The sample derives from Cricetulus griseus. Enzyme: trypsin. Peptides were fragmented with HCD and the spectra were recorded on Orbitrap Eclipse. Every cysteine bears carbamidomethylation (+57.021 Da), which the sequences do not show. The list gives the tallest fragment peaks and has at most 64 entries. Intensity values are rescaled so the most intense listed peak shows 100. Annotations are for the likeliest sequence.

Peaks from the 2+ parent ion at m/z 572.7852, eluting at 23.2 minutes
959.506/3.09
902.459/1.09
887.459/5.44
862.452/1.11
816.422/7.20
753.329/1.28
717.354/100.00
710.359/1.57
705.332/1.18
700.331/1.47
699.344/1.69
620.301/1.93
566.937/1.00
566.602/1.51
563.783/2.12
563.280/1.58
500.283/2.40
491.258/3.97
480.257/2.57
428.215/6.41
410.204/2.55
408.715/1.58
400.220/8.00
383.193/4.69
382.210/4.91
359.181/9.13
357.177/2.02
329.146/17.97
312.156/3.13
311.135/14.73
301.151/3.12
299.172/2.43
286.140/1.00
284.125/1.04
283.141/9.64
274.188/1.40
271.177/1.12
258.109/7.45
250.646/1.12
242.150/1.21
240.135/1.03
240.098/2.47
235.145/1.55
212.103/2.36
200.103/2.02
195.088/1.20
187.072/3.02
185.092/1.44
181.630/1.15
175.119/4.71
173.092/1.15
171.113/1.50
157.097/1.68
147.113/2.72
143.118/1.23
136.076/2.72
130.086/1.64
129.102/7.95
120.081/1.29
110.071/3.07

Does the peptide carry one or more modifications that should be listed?
No, none to report.

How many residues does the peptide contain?
The peptide has 12 residues.

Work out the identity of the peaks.
143.118 -> internal AV-28; 171.113 -> internal AV; 175.119 -> y1; 187.072 -> b2; 200.103 -> internal GAA; 240.098 -> b3-18; 242.150 -> internal AAV; 258.109 -> b3; 299.172 -> internal GAAV; 301.151 -> a4; 311.135 -> b4-18; 329.146 -> b4; 359.181 -> y7^2; 400.220 -> a5; 408.715 -> y8^2; 410.204 -> b5-18; 428.215 -> b5; 491.258 -> y5; 563.783 -> p-18^2; 620.301 -> y6; 699.344 -> y7-18; 700.331 -> y7-17; 717.354 -> y7; 816.422 -> y8; 887.459 -> y9

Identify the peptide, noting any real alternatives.
EGAAVPEASASR - 99%

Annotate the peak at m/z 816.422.
The m/z 816.422 peak is y8, meaning the last 8 residues (VPEASASR), charge 1+.

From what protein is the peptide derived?
DNA mismatch repair protein (Msh6, A0A9J7JJD7), residues 30 to 41.

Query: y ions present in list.
y1, y5, y6, y7, y8 and y9.

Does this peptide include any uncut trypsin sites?
No, none.